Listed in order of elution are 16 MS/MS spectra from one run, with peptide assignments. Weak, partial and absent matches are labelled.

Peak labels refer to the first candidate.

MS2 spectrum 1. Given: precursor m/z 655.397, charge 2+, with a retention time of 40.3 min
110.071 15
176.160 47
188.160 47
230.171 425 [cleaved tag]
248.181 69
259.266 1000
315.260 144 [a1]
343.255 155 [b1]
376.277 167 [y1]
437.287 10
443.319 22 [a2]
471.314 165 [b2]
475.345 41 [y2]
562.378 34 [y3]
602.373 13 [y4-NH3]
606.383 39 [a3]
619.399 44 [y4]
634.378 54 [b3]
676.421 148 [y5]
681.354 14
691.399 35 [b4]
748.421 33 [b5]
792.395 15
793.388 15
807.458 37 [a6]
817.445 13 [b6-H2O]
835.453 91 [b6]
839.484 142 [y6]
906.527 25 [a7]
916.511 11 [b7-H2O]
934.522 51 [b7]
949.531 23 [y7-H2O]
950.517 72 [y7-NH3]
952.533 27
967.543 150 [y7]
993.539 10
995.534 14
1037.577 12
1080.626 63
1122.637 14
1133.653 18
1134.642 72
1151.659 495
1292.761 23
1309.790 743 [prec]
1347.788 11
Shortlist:
  (tmt)-IQYGGSVK(tmt) (confidence 99%)

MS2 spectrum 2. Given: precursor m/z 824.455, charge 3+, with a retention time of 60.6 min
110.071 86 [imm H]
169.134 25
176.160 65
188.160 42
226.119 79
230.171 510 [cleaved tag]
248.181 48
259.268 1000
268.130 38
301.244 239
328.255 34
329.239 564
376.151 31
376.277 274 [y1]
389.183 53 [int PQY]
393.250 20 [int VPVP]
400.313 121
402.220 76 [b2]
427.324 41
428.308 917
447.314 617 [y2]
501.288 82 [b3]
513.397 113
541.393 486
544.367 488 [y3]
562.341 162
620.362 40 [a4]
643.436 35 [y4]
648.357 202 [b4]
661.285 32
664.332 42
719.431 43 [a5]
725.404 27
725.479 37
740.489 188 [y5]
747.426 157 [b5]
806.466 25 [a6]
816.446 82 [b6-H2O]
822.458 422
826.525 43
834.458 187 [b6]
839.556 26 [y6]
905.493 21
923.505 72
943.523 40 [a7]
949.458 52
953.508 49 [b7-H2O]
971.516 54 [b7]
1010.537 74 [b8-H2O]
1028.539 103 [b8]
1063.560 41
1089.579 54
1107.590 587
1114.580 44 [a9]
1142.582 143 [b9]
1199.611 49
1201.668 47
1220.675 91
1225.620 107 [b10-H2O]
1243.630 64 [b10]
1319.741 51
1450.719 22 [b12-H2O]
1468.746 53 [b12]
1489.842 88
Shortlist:
  (tmt)-GDVFVSHGNTPQYVPVPAK(tmt) via the M+1 peak (confidence 99%)

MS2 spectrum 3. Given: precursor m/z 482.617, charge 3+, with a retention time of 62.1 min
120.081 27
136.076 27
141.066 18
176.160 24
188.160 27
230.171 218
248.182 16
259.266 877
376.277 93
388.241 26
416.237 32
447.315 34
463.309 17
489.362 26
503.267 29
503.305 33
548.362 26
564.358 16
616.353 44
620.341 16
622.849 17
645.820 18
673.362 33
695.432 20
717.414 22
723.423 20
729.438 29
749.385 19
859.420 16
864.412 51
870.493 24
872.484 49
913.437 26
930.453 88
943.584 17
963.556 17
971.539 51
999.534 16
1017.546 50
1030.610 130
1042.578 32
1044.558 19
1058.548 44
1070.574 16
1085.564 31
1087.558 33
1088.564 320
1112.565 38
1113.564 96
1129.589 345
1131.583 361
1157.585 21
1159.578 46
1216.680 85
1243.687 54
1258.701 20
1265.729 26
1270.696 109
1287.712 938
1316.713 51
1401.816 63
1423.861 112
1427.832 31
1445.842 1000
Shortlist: no peptide assigned

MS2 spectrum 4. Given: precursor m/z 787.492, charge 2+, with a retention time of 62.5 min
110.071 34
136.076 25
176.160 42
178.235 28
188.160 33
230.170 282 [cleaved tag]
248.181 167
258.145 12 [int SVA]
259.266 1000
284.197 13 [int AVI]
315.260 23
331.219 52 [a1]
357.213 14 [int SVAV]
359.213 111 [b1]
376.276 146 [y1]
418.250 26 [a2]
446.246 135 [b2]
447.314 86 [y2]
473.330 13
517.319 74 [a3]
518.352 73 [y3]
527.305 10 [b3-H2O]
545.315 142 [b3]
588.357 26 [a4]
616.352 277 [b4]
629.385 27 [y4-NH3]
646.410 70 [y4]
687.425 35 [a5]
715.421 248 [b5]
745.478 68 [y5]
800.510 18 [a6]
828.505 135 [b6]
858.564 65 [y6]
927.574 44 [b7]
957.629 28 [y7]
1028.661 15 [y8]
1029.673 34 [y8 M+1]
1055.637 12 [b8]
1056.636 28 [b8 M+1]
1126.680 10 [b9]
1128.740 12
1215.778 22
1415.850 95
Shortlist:
  (tmt)-ESVAVIVQAAK(tmt) via the M+1 peak (confidence 99%)

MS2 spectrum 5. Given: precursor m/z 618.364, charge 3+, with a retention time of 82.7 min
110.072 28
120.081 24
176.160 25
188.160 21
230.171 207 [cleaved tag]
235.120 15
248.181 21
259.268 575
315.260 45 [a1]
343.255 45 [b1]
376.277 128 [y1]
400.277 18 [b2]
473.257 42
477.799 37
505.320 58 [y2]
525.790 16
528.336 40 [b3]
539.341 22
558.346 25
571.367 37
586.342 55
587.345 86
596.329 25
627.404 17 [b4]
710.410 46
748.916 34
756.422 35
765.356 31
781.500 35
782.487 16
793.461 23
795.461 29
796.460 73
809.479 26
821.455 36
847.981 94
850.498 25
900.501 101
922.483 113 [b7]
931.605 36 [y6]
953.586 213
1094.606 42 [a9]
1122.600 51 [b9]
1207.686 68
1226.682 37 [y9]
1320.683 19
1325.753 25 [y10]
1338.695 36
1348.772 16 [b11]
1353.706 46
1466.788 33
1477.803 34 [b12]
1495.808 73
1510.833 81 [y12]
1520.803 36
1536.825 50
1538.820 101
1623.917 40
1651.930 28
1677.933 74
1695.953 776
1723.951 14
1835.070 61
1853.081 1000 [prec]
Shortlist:
  (tmt)-LGQVTGDLSLIEK(tmt) and a sodium ion in place of a proton (+21.982 Da), position not fixed by the fragments (confidence 40%)

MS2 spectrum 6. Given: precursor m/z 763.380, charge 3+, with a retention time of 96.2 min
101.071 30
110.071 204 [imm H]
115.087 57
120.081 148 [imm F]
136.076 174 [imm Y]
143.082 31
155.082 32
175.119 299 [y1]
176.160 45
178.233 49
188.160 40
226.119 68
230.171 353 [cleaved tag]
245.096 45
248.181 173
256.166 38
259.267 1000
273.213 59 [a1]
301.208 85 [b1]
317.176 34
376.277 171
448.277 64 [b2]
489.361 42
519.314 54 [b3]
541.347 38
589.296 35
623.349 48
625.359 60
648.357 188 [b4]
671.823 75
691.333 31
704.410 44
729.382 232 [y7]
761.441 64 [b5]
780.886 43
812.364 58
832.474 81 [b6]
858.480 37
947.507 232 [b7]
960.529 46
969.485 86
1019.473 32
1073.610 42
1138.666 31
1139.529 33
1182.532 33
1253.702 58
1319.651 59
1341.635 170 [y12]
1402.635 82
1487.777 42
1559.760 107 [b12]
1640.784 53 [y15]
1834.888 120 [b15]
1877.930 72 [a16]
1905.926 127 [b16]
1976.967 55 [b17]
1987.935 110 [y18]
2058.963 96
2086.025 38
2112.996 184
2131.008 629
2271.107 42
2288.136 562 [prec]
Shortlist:
  (tmt)-AFAELADVYVNDAFGAAHR plus a sodium ion in place of a proton (+21.982 Da), site not determined (confidence 90%)

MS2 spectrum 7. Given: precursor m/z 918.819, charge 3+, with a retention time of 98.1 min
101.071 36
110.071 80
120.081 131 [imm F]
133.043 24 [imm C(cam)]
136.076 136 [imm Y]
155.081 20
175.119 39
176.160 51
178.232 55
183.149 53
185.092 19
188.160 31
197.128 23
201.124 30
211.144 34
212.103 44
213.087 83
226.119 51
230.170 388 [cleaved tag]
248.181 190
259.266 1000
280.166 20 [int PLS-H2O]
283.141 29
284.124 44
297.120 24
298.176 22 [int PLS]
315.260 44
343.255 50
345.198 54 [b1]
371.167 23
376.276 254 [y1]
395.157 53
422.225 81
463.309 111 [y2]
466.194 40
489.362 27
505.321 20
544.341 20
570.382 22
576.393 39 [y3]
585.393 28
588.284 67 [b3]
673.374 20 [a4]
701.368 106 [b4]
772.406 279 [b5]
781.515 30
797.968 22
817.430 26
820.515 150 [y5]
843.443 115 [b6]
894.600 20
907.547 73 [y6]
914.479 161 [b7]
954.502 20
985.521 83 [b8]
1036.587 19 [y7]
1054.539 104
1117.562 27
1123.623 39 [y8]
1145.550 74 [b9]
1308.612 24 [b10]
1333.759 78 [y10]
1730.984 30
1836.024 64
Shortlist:
  (tmt)-N(deam)NEIAAAAC(cam)YLPLSESPFISK(tmt) (confidence 95%)

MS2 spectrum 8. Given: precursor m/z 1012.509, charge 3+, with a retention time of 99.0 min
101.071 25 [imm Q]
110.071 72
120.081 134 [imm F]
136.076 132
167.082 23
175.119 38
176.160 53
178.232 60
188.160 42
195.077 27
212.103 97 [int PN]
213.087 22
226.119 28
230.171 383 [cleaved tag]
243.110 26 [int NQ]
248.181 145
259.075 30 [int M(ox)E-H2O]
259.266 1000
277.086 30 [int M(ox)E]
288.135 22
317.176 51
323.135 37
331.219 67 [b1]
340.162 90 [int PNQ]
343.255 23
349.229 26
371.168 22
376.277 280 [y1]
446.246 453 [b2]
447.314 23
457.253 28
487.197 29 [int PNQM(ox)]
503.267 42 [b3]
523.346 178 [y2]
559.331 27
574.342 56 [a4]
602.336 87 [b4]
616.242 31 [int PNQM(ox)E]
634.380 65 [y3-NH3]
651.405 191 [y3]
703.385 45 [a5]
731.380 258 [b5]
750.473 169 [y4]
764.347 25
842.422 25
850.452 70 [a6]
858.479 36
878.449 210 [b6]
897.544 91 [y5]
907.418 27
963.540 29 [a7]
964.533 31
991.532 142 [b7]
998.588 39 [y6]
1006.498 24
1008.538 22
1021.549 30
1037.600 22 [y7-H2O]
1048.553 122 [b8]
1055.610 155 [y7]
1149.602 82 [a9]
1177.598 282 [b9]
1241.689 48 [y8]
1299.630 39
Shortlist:
  (tmt)-TN(deam)GVEFLGEPNQM(ox)EWGTFVQFK(tmt) via the M+2 peak (confidence 90%)

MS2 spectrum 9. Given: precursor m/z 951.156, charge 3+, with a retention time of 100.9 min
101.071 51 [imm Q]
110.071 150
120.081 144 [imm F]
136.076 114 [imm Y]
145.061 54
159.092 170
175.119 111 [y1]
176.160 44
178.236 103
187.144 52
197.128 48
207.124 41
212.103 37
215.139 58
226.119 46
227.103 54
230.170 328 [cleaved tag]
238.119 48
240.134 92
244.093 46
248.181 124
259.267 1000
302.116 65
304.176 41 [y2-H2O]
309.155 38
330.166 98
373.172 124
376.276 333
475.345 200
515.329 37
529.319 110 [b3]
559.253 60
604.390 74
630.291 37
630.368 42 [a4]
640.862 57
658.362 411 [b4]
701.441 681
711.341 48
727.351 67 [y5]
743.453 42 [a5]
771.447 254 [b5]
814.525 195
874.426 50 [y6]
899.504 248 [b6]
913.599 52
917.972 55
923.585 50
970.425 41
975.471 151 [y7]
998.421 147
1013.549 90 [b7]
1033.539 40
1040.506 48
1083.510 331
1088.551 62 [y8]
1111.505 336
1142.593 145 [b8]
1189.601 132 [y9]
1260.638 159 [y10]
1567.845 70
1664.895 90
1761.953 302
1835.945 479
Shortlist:
  (tmt)-EGLEIQNESM(ox)TLATITFQNYFR via the M+1 peak (confidence 90%)

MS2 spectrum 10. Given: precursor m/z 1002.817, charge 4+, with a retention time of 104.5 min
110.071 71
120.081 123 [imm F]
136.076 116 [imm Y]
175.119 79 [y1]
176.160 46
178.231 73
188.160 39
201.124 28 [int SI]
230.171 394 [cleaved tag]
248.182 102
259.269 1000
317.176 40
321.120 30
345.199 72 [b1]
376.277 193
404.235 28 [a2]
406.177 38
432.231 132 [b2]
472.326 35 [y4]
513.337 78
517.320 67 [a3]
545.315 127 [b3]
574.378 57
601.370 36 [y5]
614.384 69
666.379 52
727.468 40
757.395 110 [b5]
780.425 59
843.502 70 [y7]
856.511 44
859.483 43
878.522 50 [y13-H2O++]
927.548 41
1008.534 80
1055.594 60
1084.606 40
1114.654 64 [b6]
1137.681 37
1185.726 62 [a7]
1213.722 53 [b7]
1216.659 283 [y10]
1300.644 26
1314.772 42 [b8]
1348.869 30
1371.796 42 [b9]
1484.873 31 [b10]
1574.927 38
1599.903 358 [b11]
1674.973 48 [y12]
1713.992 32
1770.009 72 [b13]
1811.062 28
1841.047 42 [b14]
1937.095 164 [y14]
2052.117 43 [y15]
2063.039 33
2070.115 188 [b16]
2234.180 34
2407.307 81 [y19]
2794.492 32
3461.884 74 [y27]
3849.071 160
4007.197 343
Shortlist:
  (tmt)-DSIPDK(tmt)VTGLDIGANDYVTK(tmt)PFEIEELLAR via the M+2 peak (confidence 90%)

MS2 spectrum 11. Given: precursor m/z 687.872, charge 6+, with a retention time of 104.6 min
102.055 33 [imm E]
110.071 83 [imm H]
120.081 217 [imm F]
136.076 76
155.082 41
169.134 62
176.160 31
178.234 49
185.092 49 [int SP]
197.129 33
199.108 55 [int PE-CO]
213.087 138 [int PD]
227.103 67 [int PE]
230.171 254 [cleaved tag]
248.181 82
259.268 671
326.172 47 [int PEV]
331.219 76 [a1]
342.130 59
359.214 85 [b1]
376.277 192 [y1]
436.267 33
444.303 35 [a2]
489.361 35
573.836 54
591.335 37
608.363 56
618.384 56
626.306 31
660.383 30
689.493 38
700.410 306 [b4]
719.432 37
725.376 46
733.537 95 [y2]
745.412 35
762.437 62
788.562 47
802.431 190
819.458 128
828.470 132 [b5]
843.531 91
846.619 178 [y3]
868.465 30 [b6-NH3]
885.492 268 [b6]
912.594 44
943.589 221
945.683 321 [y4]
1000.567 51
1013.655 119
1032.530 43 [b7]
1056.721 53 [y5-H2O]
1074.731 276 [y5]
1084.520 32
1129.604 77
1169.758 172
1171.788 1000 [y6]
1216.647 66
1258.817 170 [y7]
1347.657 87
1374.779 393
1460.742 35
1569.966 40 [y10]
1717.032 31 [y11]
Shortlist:
  (tmt)-EILDQGM(ox)ESDGFIFNLGHGVFPDVSPEVLK(tmt)K(tmt) via the M+1 peak (confidence 85%)

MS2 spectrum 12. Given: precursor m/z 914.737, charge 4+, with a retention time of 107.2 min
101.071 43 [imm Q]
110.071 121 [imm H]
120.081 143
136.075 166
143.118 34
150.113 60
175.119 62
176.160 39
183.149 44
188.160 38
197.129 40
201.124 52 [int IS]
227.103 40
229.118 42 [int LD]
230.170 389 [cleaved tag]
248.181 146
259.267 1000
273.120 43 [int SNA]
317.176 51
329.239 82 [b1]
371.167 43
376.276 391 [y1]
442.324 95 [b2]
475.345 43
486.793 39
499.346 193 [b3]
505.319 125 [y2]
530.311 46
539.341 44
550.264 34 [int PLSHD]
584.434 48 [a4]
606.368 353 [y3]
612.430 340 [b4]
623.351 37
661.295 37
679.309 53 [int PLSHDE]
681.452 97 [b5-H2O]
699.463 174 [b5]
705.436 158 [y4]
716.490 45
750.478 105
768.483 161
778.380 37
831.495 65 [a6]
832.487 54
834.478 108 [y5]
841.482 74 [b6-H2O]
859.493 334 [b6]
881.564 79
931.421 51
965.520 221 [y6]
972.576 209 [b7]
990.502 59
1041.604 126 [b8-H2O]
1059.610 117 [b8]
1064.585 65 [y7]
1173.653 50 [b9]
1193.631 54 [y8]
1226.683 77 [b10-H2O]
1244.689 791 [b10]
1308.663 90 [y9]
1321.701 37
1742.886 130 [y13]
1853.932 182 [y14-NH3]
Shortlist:
  (tmt)-VLGISC(cam)ISNAAAGILDQPLSHDEVMEVTEK(tmt) via the M+1 peak (confidence 98%)

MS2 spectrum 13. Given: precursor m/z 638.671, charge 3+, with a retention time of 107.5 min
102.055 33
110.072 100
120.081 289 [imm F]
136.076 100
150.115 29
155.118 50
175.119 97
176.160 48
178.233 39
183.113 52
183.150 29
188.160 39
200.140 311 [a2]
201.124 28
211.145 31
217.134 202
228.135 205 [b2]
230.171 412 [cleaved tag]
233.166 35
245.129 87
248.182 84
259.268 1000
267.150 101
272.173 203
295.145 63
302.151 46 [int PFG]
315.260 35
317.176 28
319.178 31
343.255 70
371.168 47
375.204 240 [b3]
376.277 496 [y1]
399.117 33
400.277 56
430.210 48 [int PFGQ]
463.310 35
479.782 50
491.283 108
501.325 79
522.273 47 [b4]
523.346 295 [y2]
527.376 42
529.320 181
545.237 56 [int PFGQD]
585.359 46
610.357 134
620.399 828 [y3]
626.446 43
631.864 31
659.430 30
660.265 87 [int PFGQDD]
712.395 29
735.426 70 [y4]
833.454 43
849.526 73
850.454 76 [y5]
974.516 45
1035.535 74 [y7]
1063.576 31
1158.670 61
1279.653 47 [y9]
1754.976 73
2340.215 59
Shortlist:
  NIFFIPFGQDDPFK(tmt) (confidence 99%)

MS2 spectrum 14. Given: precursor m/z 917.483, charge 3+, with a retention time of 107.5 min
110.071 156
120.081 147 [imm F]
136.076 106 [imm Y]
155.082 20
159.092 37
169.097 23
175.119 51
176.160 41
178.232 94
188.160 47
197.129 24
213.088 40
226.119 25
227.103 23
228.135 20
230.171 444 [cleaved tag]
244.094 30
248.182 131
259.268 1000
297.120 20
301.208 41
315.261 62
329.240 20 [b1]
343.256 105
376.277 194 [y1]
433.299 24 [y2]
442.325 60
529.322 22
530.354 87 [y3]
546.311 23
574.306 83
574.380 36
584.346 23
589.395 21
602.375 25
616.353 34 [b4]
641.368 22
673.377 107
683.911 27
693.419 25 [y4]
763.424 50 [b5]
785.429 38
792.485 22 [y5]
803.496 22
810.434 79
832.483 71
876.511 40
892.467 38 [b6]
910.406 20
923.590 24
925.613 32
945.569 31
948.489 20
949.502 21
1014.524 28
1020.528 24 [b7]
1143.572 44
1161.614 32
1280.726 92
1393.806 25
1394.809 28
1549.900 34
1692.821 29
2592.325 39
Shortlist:
  (tmt)-VESAFEQTSFDFN(deam)LIVYPGK(tmt) (confidence 55%)
  (tmt)-VESAFEQTSFDFNLIVYPGK(tmt) via the M+1 peak (confidence 35%)

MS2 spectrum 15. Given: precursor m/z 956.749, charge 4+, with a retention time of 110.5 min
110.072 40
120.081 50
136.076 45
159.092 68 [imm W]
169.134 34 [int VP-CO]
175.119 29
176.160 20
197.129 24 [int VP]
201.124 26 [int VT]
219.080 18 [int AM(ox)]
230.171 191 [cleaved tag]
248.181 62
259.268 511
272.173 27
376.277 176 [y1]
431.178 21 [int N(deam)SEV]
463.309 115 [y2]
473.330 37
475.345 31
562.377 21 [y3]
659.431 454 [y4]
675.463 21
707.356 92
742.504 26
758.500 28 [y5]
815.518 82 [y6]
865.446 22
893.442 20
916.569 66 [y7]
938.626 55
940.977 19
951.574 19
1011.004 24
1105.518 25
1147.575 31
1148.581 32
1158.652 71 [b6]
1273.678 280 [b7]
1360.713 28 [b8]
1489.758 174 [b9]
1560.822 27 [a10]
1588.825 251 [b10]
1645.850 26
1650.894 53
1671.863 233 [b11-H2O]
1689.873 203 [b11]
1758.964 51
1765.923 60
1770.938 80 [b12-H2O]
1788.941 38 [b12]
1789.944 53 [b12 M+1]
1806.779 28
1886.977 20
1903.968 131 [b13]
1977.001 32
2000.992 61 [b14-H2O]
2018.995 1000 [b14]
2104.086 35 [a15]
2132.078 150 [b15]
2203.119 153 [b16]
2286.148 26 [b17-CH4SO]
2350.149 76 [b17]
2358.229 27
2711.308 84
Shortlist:
  (tmt)-EK(tmt)QGQEN(deam)SEVTVDDIAM(ox)VVSSWTGVPVSK(tmt) (confidence 90%)

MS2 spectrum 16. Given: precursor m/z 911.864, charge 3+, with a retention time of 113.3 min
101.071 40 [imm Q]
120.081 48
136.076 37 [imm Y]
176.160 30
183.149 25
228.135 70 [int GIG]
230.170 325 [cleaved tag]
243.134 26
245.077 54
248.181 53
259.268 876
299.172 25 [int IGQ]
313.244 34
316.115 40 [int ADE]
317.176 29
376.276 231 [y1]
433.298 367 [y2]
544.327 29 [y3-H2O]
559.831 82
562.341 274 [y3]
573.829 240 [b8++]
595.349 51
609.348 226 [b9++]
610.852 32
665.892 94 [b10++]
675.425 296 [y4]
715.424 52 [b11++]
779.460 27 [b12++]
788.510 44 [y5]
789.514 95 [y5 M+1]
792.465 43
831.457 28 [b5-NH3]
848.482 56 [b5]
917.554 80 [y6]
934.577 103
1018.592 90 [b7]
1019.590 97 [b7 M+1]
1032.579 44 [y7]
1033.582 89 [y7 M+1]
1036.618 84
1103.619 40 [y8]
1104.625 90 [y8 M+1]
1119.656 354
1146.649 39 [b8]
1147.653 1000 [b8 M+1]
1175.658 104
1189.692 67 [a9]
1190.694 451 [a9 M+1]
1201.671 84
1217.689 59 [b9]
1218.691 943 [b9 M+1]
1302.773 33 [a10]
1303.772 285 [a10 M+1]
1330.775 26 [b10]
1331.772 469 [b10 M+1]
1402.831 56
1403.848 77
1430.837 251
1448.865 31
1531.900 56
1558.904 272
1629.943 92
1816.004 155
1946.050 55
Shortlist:
  (tmt)-RLYEGIGQAIVQAADEILEGK(tmt) via the M+2 peak (confidence 80%)
  (tmt)-RLYEGIGQAIVQ(deam)AADEILEGK(tmt) via the M+1 peak (confidence 5%)

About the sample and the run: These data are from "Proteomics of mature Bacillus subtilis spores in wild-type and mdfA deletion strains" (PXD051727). The sample was prepared from Bacillus subtilis PY79. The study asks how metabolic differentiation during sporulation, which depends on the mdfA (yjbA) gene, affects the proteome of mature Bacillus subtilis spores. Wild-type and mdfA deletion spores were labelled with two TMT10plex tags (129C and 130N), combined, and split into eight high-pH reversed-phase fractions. Experimental condition: strain: PY79; material: mature spores; extract: high pH reversed-phase peptide fraction; fraction: 5. For digestion, trypsin was used. The peptides were measured on Orbitrap Fusion.